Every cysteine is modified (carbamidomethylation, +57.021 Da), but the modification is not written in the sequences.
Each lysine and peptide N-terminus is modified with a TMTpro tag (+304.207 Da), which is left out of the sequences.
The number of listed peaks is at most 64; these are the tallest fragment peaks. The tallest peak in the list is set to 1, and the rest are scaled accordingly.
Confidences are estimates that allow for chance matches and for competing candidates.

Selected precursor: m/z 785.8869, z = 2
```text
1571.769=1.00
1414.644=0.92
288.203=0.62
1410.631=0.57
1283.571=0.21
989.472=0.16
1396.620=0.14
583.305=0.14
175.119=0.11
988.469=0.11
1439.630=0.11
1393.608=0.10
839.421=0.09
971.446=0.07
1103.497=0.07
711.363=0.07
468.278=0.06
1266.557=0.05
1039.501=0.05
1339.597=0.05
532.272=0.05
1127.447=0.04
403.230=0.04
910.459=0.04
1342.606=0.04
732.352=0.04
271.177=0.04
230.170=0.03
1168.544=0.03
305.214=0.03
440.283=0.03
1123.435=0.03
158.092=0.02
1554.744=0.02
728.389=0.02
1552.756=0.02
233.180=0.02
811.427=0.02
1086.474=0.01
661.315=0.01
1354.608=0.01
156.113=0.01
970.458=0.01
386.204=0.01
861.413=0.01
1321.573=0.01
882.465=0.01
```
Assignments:
175.119: y1
288.203: y2
403.230: y3
532.272: y4
661.315: y5
732.352: y6
988.469: y8
1103.497: y9
468.278: b1
583.305: b2
711.363: b3
839.421: b4
910.459: b5
1039.501: b6
1168.544: b7
1283.571: b8
158.092: y1-NH3
271.177: y2-NH3
386.204: y3-NH3
970.458: y8-H2O
971.446: y8-NH3
1086.474: y9-NH3
440.283: a1
811.427: a4
882.465: a5
305.214: intact tag
Suggested sequence: YDQQAEEDLR (secure, 99%)
Precursor mass error: -0.2 ppm | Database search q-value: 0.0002 | Neutral mass: 1569.759 Da

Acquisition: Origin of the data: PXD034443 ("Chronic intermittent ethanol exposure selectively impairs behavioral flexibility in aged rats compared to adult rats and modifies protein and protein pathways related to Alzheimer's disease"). The origin of the sample is Rattus norvegicus. Conditions of this sample: material: hippocampus; time: aged (70 weeks old at start); tmt mix: ethanol gavage and water gavage rats; fraction: 1. Digest: trypsin. Instrument of acquisition: Q Exactive HF.